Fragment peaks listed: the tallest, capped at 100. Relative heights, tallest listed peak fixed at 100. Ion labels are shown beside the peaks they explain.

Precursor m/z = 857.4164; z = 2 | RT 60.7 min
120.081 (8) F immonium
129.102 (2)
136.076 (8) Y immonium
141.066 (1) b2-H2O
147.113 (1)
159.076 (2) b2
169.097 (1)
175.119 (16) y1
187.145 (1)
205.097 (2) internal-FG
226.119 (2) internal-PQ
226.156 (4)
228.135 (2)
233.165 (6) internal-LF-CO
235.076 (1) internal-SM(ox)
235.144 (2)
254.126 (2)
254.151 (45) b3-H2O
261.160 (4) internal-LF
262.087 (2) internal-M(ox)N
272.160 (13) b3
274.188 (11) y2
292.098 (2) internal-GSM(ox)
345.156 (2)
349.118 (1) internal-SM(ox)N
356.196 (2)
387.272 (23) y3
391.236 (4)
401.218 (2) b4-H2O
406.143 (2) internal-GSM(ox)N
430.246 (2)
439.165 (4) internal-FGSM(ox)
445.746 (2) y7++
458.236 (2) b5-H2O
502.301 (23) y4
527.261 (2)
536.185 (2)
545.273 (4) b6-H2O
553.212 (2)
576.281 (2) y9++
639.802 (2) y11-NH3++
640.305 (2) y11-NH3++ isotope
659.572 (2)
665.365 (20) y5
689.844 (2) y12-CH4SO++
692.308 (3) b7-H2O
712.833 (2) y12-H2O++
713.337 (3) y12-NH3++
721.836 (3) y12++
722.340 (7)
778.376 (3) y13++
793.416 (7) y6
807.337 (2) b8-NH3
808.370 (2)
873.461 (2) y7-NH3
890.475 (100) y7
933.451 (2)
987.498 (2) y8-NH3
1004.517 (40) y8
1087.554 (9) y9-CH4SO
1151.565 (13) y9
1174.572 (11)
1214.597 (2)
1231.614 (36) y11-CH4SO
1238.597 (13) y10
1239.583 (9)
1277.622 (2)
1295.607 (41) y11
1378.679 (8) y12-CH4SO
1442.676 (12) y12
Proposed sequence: GTLFGSM(ox)NPQYDIVR (confident, 99%)
Modified residues: oxidation on M7 | Intensity explained: 88% | Bond coverage: 13 of 14 | Neutral mass: 1712.818 Da | Order taken from the database: G1-T2

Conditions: enzyme=trypsin. Fragmentation was carried out by HCD, with Q Exactive as the instrument.